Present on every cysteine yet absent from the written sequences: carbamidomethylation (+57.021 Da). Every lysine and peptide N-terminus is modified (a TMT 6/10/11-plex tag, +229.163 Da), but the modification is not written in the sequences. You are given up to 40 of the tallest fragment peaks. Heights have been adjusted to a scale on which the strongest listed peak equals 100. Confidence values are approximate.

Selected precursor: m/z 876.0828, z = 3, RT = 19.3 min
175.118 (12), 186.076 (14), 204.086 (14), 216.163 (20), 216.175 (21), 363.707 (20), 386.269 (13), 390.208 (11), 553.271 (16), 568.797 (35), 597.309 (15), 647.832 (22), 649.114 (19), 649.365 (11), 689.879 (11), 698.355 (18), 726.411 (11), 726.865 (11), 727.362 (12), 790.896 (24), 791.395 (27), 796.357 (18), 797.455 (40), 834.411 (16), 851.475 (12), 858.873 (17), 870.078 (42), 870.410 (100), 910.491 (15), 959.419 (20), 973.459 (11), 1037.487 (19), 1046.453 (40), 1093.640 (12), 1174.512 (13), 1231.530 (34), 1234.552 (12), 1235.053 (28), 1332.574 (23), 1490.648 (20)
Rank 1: RPGGEPSPEGTTGQSYN(+0.98)QYSQR [possible, 60%]; or RPGGEPSPEGTTGQSYNQ(+0.98)YSQR [unlikely, 35%]
The fragments leave the site open.
Species: Homo sapiens; Precursor neutral mass: 2625.227 Da
What each peak is (best match): 175.118 is y1, 363.707 is b5 2+, 386.269 is b1, 390.208 is y3, 553.271 is y4, 568.797 is b9 2+, 597.309 is b10 2+, 647.832 is b11 2+, 698.355 is b12 2+, 726.411 is b5, 726.865 is b13 2+, 727.362 is b13 2+ iso1, 790.896 is b14 2+, 791.395 is b14 2+ iso1, 796.357 is y6, 834.411 is b15 2+, 858.873 is y15 2+, 870.078 is precursor-H2O 3+, 870.410 is precursor-NH3 3+, 910.491 is b7, 959.419 is y7, 973.459 is b17 2+, 1037.487 is b18 2+, 1046.453 is y8, 1174.512 is y9, 1231.530 is y10, 1332.574 is y11, 1490.648 is y13

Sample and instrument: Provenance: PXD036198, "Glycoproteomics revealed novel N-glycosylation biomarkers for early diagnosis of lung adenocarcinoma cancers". Derived from Homo sapiens. The study asked whether plasma protein N-glycosylation sites can serve as biomarkers for early diagnosis of lung adenocarcinoma. Plasma from stage I lung adenocarcinoma patients and healthy controls was TMT-labelled, enriched for N-glycopeptides and analysed by LC-MS/MS. Only a few fraction runs of one multiplexed set are deposited here. Sample details: material: blood plasma; extract: HILIC-enriched N-glycopeptides, deglycosylated with PNGase F; mixed groups: stage I lung adenocarcinoma and healthy controls. Digestion protease: trypsin. Setup: Q Exactive HF, HCD.